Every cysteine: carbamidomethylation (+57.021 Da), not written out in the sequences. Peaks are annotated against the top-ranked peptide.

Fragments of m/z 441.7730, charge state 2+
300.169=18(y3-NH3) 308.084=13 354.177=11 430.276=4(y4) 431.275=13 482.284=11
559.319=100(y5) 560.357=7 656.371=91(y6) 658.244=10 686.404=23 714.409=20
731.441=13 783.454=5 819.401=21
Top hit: LLPEIAAR
P(correct): 90%
Elemental formula: C40H71N11O11; Theoretical neutral mass: 881.5335 Da; Share of listed intensity explained: 59%; Neutral mass: 881.531 Da; Order not shown by the fragments: I5-R8

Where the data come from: Sample organism: Caulobacter vibrioides NA1000. The proteins underwent trypsin digestion. Data were collected on timsTOF Pro.